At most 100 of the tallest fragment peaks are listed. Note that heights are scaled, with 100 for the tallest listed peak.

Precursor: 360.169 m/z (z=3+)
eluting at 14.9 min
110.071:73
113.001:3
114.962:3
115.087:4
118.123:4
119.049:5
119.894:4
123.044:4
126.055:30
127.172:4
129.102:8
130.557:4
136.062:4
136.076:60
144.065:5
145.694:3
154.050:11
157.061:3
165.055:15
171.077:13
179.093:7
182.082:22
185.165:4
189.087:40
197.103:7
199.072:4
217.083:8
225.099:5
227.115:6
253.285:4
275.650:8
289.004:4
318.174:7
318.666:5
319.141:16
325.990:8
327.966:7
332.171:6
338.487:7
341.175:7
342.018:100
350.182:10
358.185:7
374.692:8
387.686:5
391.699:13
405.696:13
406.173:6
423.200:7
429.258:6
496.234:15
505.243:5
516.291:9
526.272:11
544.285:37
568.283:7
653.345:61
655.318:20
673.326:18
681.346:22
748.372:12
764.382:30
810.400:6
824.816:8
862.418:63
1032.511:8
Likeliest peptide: SENSRVSHY
P(correct): 0.99
Lower-ranked matches: none
Bond coverage: 7 of 8
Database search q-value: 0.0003
Order not fixed by the main ion series: S4-R5
Fragment assignments: y1 at 182.082 | y2 at 319.141 | y3 at 406.173 | y4 at 505.243 | y6 at 748.372 | y6++ at 374.692 | y7 at 862.418 | y8++ at 496.234 | b2 at 217.083 | b6 at 673.326 | y7-NH3++ at 423.200 | b2-H2O at 199.072 | b6-H2O at 655.318 | a2 at 189.087 | internal NSR at 358.185 | immonium H at 110.071 | immonium Y at 136.076

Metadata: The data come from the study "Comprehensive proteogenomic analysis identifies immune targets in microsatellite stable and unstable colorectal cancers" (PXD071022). Taxon: Homo sapiens. Conditions of this sample: material: primary tumor tissue (rectum); clinical group: rectum adenocarcinoma; extract: HLA class I peptides (W6/32 immunoprecipitation). These peptides were analyzed without prior protease digestion. Analysis was carried out on Orbitrap Ascend.